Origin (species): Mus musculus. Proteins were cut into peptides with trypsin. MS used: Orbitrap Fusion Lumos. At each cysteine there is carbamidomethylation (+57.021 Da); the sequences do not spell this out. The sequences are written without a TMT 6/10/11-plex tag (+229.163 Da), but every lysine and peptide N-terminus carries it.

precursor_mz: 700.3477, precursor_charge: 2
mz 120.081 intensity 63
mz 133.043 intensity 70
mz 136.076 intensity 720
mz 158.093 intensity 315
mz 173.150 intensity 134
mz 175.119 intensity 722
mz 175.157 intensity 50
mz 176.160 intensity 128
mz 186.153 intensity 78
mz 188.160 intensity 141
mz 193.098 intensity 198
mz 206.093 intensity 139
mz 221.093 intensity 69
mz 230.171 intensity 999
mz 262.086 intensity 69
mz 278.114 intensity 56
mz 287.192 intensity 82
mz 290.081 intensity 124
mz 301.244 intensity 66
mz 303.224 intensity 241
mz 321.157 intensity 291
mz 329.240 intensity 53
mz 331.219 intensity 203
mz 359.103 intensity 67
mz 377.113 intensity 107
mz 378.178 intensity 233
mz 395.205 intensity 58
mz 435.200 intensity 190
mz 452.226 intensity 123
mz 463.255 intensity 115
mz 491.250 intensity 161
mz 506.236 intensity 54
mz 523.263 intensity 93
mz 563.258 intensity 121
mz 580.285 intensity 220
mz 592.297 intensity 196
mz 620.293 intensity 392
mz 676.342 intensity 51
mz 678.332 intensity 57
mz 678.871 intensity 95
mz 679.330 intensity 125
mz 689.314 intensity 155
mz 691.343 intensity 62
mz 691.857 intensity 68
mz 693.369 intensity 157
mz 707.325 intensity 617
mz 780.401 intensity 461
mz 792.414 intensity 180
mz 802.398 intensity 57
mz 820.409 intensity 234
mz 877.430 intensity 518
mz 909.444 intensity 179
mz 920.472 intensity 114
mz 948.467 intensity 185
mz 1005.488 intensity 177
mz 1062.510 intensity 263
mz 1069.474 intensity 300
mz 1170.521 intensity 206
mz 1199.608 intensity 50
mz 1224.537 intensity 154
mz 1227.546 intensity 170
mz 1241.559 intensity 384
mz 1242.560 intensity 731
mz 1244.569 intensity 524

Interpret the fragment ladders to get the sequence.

The precursor appears at m/z 700.3477 with charge 2+; its neutral mass is 1398.681 Da.

The y ladder begins at 19.018 (water plus a proton) and is read from the C-terminus:
y1 175.119: +156.101 = R
y3 395.205: +220.086 = a gap, perhaps G + Y
y4 452.226: +57.021 = G
y5 523.263: +71.037 = A
y6 580.285: +57.022 = G
y7 693.369: +113.084 = L/I
y8 780.401: +87.032 = S
y9 909.444: +129.043 = E
y10 1069.474: +160.030 = C(+57.02)
From the last y ion to the whole peptide (MH+): 330.21 = T with the terminal +229.16

b series from the N-terminal end, starting value H+ (1.007):
b1 331.219: +330.212 = T with the terminal +229.16
b2 491.250: +160.031 = C(+57.02)
b3 620.293: +129.043 = E
b4 707.325: +87.032 = S
b5 820.409: +113.084 = L/I
b6 877.430: +57.021 = G
b7 948.467: +71.037 = A
b8 1005.488: +57.021 = G
b9 1062.510: +57.022 = G
Gap between the last b ion and the whole peptide (MH+, less water): 319.17 = a gap, perhaps R + Y

Between the cleavages of b 1062.510 and y 175.119, by the precursor mass: 163.07 = Y

TCESLGAGGYR matches; calculated mass 1398.676 Da. Telling L from I takes more than these masses.

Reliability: confident, 99%
Annotated peaks:
133.043 Imm-C(cam)
136.076 Imm-Y
158.093 y1-NH3
175.119 y1
193.098 int GY-CO
221.093 int GY
230.171 whole tag
262.086 int CE-CO
278.114 int GGY
290.081 int CE
303.224 a1
321.157 y2-NH3
331.219 b1
359.103 int CES-H2O
377.113 int CES
378.178 y3-NH3
395.205 y3
435.200 y4-NH3
452.226 y4
463.255 a2
491.250 b2
506.236 y5-NH3
523.263 y5
563.258 y6-NH3
580.285 y6
592.297 a3
620.293 b3
676.342 y7-NH3
679.330 a4
689.314 b4-H2O
691.343 p-H2O^2+
693.369 y7
707.325 b4
780.401 y8
792.414 a5
802.398 b5-H2O
820.409 b5
877.430 b6
909.444 y9
920.472 a7
948.467 b7
1005.488 b8
1062.510 b9
1069.474 y10